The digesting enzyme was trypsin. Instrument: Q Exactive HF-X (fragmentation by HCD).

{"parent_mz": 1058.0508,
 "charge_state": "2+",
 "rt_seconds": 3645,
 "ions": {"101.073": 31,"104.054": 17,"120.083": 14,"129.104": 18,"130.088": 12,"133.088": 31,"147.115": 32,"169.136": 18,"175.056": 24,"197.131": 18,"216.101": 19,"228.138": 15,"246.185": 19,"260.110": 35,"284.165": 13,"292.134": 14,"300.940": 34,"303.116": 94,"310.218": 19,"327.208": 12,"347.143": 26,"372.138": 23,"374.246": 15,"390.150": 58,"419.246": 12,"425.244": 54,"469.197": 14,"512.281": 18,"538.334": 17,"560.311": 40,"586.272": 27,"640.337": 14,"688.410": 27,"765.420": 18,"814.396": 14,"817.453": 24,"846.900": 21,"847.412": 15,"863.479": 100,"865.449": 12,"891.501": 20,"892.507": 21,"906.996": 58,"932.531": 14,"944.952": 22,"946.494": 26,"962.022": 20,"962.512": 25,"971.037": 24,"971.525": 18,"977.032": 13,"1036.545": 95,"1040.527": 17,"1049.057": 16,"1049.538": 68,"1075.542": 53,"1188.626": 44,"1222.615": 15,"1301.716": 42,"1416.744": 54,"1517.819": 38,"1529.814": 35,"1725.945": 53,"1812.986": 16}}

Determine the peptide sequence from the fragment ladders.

The precursor is at m/z 1058.0508, its charge is 2+, and its neutral mass is 2114.087 Da.

y series, reading in from the C-terminus, initial value water plus a proton (19.018):
y1 147.115: +128.097 = K
y2 246.185: +99.070 = V
y3 374.246: +128.061 = Q
y? 560.311: +186.065 = possibly W, or A + D, or E + G (order not shown)
y? 688.410: +128.099 = K
y? 817.453: +129.043 = E
y? 946.494: +129.041 = E
y? 1075.542: +129.048 = E
y? 1188.626: +113.084 = L/I
y? 1301.716: +113.090 = L/I
y? 1416.744: +115.028 = D
y? 1529.814: +113.070 = L/I
y? 1725.945: +196.131 = possibly P + V (order not shown)
y? 1812.986: +87.041 = S
From the final y ion to the whole peptide (MH+): 302.11 = an unread stretch

From a start of one proton (1.007), the b ions read from the N-terminal end:
b? 175.056: +174.049 = perhaps S + S
b? 303.116: +128.060 = Q
b? 390.150: +87.034 = S
b? 586.272: +196.122 = possibly P + V (order not shown)
b? 814.396: +228.124 = possibly D + L/I, or E + V (order not shown)

Combined: [gap 174.049]QS[gap 196.122]LDLLEEEK[gap 186.065]QVK. These steps give only the mass of each gap. L is written for L/I.

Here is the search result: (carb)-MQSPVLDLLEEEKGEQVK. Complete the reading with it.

(carb)-M weighs 174.046, for the gap of 174.049.
PV weighs 196.121, for the gap of 196.122.
GE weighs 186.064, for the gap of 186.065.
Total: 2114.057 Da calculated, 2114.087 Da from the precursor.

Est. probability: 90%
What each peak is:
* 101.073 = imm Q
* 104.054 = imm M
* 129.104 = y1-H2O
* 130.088 = y1-NH3
* 147.115 = y1
* 169.136 = internal-PV-CO
* 175.056 = b1
* 197.131 = internal-PV
* 216.101 = internal-QS
* 228.138 = internal-QV
* 246.185 = y2
* 284.165 = internal-SPV
* 303.116 = b2
* 310.218 = internal-PVL
* 372.138 = b3-H2O
* 374.246 = y3
* 390.150 = b3
* 425.244 = internal-PVLD
* 469.197 = b4-H2O
* 538.334 = internal-PVLDL
* 560.311 = y5
* 586.272 = b5
* 688.410 = y6
* 765.420 = y13++
* 814.396 = b7
* 817.453 = y7
* 863.479 = y15++
* 906.996 = y16++
* 946.494 = y8
* 962.022 = y17-H2O++
* 962.512 = y17-NH3++
* 971.037 = y17++
* 1049.057 = precursor-H2O++
* 1049.538 = precursor-NH3++
* 1075.542 = y9
* 1188.626 = y10
* 1301.716 = y11
* 1416.744 = y12
* 1529.814 = y13
* 1725.945 = y15
* 1812.986 = y16